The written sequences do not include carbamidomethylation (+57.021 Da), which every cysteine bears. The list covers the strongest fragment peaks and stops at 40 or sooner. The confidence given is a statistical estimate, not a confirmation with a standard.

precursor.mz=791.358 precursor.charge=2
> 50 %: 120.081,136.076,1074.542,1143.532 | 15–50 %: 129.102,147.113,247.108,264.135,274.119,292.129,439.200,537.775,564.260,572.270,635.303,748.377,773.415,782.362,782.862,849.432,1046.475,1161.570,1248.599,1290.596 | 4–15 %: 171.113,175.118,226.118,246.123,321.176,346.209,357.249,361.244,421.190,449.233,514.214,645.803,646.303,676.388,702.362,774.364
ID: QYFPNDEDQVGAAK (prob. 90%)
Modifications: none | Monoisotopic mass: 1580.7107 Da | Intensity explained: 56% | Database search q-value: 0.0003 | Species: Homo sapiens | Residues the ladder does not order: Q1-Y2, N5-V10, G11-A13
Identified fragments:
120.081,F immonium
129.102,y1-H2O+
136.076,Y immonium
147.113,y1+
264.135,a2+
274.119,b2-H2O+
292.129,b2+
346.209,y4+
421.190,b3-H2O+
439.200,b3+
572.270,y11++
645.803,y12++
646.303,y12++ 13C
782.362,prec-H2O++
782.862,prec-H2O++ 13C
1046.475,y10+
1143.532,y11+
1290.596,y12+

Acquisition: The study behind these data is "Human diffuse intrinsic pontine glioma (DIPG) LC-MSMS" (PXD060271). The sample was taken from Homo sapiens. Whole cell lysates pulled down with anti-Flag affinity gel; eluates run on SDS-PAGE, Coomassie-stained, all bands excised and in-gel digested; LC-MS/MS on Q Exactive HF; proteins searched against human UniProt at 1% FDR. Peptides were produced with trypsin as the protease. Fragmentation: HCD; instrument: Q Exactive HF.